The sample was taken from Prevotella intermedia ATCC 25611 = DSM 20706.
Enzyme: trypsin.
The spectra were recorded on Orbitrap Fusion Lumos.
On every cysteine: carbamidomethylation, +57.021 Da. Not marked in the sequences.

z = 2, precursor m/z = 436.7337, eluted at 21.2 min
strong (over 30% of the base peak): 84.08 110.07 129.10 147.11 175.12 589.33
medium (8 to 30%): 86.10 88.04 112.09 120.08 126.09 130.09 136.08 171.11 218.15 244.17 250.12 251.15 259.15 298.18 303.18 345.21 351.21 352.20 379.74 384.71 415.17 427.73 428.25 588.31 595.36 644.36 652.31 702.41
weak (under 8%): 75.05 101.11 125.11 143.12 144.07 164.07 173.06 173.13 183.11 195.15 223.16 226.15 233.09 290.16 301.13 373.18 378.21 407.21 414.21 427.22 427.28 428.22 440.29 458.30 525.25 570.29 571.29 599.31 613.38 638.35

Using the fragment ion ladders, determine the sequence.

Precursor m/z = 436.7337, charge = 2+, neutral mass = 871.453 Da.

In the y series, reading runs from the C-terminus and begins at water plus a proton (19.018):
y1 147.11: +128.09 = K
y2 244.17: +97.06 = P
y3 345.21: +101.04 = T
y4 458.30: +113.09 = L/I
y5 595.36: +137.06 = H
Delta mass, final y ion to intact peptide (MH+): 277.10 = a gap (could be N + Y, in either order)

Putting the steps together: {277.10}HLTPK. This is not a full sequence. L is written for L/I.

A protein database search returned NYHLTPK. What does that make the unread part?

- NY: calculated 277.106, observed 277.10
The peptide's calculated mass is 871.455 Da.

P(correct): 99%
Annotated peaks: 84.08 [imm K-NH3]; 86.10 [imm L/I]; 101.11 [imm K]; 110.07 [imm H]; 129.10 [y1-H2O]; 130.09 [y1-NH3]; 136.08 [imm Y]; 147.11 [y1]; 226.15 [y2-H2O]; 244.17 [y2]; 250.12 [a2]; 298.18 [y5++]; 345.21 [y3]; 352.20 [int(HLT)]; 414.21 [int(YHL)]; 415.17 [b3]; 427.73 [p-H2O++]; 428.22 [p-NH3++]; 440.29 [y4-H2O]; 458.30 [y4]; 595.36 [y5]